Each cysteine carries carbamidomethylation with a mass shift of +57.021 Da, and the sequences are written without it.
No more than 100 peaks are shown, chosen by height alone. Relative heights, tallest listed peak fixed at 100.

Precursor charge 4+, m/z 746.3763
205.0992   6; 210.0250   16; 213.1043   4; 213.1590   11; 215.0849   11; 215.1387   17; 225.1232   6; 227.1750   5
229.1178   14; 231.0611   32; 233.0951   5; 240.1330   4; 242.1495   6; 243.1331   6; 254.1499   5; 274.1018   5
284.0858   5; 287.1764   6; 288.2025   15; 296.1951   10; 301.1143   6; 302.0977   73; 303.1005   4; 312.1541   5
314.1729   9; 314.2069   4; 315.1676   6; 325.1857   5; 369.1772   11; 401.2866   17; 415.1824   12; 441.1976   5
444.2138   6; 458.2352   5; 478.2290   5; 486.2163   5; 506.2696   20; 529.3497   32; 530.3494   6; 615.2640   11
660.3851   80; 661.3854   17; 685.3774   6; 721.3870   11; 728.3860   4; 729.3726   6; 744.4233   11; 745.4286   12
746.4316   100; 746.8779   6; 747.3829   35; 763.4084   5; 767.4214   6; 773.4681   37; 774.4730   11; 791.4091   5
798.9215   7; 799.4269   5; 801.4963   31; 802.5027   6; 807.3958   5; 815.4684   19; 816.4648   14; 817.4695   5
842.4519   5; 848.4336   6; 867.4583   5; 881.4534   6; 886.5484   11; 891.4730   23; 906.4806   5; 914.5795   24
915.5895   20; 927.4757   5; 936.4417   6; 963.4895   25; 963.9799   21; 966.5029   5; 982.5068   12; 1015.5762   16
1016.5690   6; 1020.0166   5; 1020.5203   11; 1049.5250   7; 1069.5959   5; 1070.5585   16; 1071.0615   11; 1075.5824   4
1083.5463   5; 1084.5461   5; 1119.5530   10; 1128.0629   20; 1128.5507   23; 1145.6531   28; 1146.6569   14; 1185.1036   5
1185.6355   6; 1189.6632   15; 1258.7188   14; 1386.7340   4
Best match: DDAIAELDTLNEDSYKDSTLIMQLLR
Probability: 0.90
Formula: C127H208N32O48S; Mass error: +7.4 ppm; Matched intensity: 43%; Backbone bonds with an ion: 17 of 25
What each peak is: [(660.39, "y5"), (302.10, "b3"), (773.47, "y6"), (231.06, "b2"), (529.35, "y4"), (963.49, "y16^2"), (1128.06, "y19^2"), (661.39, "y5 iso1"), (215.14, "int(TL)"), (401.29, "y3"), (1070.56, "y18^2"), (1189.66, "y10"), (288.20, "y2"), (229.12, "int(LD)"), (415.18, "b4"), (1071.06, "y18^2 iso1"), (1020.52, "y17^2 iso1"), (886.55, "y7"), (615.26, "b6"), (774.47, "y6 iso1"), (1119.55, "y19-NH3^2"), (314.17, "int(IAE)"), (242.15, "int(QL)"), (530.35, "y4 iso1"), (225.12, "int(EL-H2O)"), (243.13, "int(EL)"), (486.22, "b5"), (284.09, "b3-H2O"), (1020.02, "y17^2"), (227.18, "int(LI)"), (274.10, "a3"), (906.48, "y15^2"), (303.10, "b3 iso1")]

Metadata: The sample is from Homo sapiens. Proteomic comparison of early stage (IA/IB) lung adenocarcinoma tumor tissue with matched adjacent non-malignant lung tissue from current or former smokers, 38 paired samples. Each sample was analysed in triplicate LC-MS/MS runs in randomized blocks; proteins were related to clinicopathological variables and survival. Experimental condition: material: lung tissue; clinical group: adjacent non-malignant lung tissue; method: nanoLC-MS/MS, Q Exactive Plus, data-dependent, label-free. Fragmentation mode: HCD.